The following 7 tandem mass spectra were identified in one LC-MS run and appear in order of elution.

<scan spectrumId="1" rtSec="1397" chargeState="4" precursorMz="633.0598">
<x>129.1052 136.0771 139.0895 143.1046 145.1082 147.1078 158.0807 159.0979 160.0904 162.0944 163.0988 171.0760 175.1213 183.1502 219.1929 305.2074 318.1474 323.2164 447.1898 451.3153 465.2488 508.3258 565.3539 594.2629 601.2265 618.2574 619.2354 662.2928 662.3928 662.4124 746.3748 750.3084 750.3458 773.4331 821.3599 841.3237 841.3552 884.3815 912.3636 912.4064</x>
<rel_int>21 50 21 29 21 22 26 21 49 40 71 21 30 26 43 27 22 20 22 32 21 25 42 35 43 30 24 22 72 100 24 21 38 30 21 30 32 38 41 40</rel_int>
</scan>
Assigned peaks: y1+ = 451.32; y3+ = 565.35; y4+ = 662.41; b1+ = 465.25; b4+ = 841.36; y5-NH3+ = 773.43; PGYE internal = 447.19; Imm-Y = 136.08
Assignment: [iTRAQ8plex]-C[Carbamidomethyl]ESC[Carbamidomethyl]APGYEGNPIQPGGK[iTRAQ8plex]
Estimated confidence: very likely, 90%
Species: Felis catus

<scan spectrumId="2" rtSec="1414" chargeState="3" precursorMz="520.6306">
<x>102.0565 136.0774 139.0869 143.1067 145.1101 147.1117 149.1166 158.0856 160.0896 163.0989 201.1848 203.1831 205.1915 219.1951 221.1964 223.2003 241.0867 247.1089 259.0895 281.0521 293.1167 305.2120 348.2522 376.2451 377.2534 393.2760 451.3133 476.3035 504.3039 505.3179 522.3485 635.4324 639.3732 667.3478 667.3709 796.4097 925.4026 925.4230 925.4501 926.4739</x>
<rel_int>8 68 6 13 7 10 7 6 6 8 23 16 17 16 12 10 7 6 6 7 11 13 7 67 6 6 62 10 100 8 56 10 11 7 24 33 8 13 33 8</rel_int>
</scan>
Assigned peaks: y1+ = 451.31; y2+ = 522.35; y3+ = 635.43; b1+ = 376.25; b2+ = 504.30; b3+ = 667.37; b4+ = 796.41; b5+ = 925.45; y2-NH3+ = 505.32; a1+ = 348.25; a2+ = 476.30; a3+ = 639.37; EE internal = 259.09; Imm-Y = 136.08; whole tag = 305.21
Assignment: [iTRAQ8plex]-AQYEELAK[iTRAQ8plex]
Estimated confidence: near certain, 99%

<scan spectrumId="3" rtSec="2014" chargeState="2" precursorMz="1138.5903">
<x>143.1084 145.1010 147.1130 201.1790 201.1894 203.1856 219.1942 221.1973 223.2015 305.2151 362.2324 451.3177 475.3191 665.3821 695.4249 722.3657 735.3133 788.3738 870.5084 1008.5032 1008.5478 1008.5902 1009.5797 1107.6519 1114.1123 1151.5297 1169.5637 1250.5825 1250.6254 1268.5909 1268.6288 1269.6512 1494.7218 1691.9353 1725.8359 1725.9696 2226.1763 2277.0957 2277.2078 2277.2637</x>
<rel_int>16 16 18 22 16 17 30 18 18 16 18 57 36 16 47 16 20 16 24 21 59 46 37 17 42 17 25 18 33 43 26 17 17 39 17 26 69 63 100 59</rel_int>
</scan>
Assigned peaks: y1+ = 451.32; y6+ = 1008.55; y7+ = 1107.65; b1+ = 362.23; b2+ = 475.32; b8+ = 1169.56; b9+ = 1268.63; b11+ = 1494.72; b8-H2O+ = 1151.53; b9-H2O+ = 1250.63; whole tag = 305.22
Assignment: [iTRAQ8plex]-GISC[Carbamidomethyl]MNTTVPESPFK[iTRAQ8plex]
Estimated confidence: very likely, 90%
Species: Felis catus

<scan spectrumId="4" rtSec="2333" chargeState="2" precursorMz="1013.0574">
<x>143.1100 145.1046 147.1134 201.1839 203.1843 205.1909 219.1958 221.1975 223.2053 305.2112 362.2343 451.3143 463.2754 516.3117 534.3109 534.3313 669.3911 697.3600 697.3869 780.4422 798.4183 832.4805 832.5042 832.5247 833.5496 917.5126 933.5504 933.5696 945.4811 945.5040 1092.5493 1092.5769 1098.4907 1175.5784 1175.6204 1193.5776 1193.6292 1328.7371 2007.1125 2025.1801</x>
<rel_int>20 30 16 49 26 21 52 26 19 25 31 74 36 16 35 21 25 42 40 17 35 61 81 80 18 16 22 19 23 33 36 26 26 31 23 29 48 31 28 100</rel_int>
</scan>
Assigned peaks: y1+ = 451.31; y5+ = 832.52; y6+ = 933.57; y9+ = 1328.74; b1+ = 362.23; b2+ = 463.28; b3+ = 534.31; b4+ = 697.39; b5+ = 798.42; b6+ = 945.50; b7+ = 1092.58; b8+ = 1193.63; b3-H2O+ = 516.31; b8-H2O+ = 1175.62; a4+ = 669.39; whole tag = 305.21
Assignment: [iTRAQ8plex]-GTAYTFFTPGNLK[iTRAQ8plex]
Estimated confidence: near certain, 99%
Species: Felis catus

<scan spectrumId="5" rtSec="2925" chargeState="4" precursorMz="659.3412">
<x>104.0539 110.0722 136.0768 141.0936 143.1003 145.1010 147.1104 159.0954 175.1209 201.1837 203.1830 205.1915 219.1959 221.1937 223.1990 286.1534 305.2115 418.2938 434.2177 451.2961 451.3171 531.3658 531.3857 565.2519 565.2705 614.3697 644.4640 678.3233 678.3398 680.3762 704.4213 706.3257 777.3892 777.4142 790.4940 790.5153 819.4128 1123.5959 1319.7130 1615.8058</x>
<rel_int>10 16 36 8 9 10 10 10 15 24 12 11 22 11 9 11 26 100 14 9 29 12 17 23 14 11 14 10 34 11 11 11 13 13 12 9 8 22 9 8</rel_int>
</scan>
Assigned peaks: y1+ = 175.12; y3+ = 434.22; y4+ = 565.25; y5+ = 678.34; y6+ = 777.41; b1+ = 418.29; b7+ = 1123.60; b11+ = 1615.81; y2-NH3+ = 286.15; b9-H2O+ = 1319.71; Imm-M = 104.05; Imm-H = 110.07; Imm-Y = 136.08; whole tag = 305.21
Assignment: [iTRAQ8plex]-IPIHNEDITYDELVLMMQR
Estimated confidence: very likely, 90%
Species: Felis catus

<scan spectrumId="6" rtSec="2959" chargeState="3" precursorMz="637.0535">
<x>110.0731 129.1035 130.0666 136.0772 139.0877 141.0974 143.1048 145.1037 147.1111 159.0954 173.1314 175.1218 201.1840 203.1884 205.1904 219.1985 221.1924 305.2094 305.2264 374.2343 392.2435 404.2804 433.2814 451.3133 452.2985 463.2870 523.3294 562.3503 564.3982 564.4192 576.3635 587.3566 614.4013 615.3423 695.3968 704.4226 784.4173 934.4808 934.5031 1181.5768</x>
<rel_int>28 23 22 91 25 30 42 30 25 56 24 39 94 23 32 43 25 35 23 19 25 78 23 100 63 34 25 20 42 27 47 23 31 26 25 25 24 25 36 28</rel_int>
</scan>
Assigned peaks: y1+ = 451.31; y2+ = 564.40; b1+ = 392.24; b2+ = 463.29; b3+ = 576.36; b4+ = 704.42; b6+ = 934.50; whole tag = 305.21
Assignment: [iTRAQ8plex]-SALQTEIANLLK[iTRAQ8plex]
Estimated confidence: near certain, 99%
Species: Felis catus

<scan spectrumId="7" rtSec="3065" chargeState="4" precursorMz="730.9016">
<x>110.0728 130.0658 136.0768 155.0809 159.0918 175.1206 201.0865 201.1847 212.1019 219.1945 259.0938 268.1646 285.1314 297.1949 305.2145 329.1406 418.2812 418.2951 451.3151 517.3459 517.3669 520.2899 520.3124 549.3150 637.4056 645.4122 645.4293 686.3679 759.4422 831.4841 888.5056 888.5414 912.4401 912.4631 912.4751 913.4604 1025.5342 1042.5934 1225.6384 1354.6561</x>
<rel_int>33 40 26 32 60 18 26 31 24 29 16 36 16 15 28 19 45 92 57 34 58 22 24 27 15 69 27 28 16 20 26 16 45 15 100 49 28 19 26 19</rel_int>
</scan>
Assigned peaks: y1+ = 175.12; y5+ = 549.32; y6+ = 686.37; y8+ = 912.46; y9+ = 1025.53; y11+ = 1225.64; y12+ = 1354.66; b1+ = 418.30; b2+ = 517.37; b3+ = 645.43; b5+ = 888.54; b7+ = 1042.59; GPG internal = 212.10; PGL internal = 268.16; Imm-H = 110.07; Imm-W = 159.09; whole tag = 305.21
Assignment: [iTRAQ8plex]-LVQWGPGLVALQEAEIPEHFGAVR
Estimated confidence: near certain, 99%
Species: Felis catus

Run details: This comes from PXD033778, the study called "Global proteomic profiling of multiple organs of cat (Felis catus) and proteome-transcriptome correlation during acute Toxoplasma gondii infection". The sample originates from Felis catus. Conditions of this sample: time: 7 days post-infection. Cleavage enzyme: trypsin. The instrument used was TripleTOF 5600.